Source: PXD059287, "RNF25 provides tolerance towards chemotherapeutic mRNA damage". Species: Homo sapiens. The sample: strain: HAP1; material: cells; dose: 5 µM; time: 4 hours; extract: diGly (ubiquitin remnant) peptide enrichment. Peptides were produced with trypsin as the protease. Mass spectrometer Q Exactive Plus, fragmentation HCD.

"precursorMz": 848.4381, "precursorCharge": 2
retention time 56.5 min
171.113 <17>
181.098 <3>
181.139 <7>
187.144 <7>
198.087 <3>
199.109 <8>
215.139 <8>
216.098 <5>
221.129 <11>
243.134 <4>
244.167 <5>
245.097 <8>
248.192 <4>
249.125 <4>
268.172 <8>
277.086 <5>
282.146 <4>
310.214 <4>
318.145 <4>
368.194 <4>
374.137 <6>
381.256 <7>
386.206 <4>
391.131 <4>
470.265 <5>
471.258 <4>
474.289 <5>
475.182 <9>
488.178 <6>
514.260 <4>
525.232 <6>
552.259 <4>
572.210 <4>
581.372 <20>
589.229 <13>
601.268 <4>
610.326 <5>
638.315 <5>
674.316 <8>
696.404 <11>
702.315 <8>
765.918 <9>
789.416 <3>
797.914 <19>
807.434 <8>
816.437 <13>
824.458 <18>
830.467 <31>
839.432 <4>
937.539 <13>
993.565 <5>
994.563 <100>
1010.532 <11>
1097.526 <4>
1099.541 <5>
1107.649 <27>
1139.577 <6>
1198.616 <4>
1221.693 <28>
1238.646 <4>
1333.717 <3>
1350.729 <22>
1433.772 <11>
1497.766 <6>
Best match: TPM[Oxidation]ENIGLQDSLLSR[Label:13C(6)] [0.99]
Modifications: oxidation on M3 and a heavy SILAC label on R15 | Theoretical neutral mass: 1694.8605 Da | Matched intensity: 74% | Bonds covered: 13 of 14 | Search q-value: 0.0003 | From protein: DNA replication licensing factor MCM3 (MCM3, P25205) | Position in protein: 464-478 | Organism: Homo sapiens | Measured neutral mass: 1694.862 Da | Residues whose order the peaks leave open: S11-L12
What each peak is: 994.563 = y(9), 1221.693 = y(11), 1107.649 = y(10), 1350.729 = y(12), 581.372 = y(5), 797.914 = y(14)²⁺, 824.458 = y(7), 171.113 = a(2), 937.539 = y(8), 589.229 = b(5), 816.437 = prec-CH4SO²⁺, 1433.772 = y(13)-CH4SO, 696.404 = y(6), 765.918 = y(14)-CH4SO²⁺, 475.182 = b(4), 199.109 = b(2), 268.172 = y(2), 702.315 = b(6), 245.097 = internal PM[Oxidation], 807.434 = y(7)-NH3, 674.316 = a(6), 381.256 = y(3), 181.139 = y(1), 1497.766 = y(13), 525.232 = b(5)-CH4SO, 488.178 = internal PM[Oxidation]EN, 374.137 = internal PM[Oxidation]E, 277.086 = internal M[Oxidation]E, 638.315 = b(6)-CH4SO, 601.268 = internal PM[Oxidation]ENI, 839.432 = prec-H2O²⁺, 282.146 = b(3)-CH4SO, 391.131 = internal M[Oxidation]EN, 572.210 = b(5)-NH3, 318.145 = a(3), 1333.717 = y(12)-NH3, 181.098 = b(2)-H2O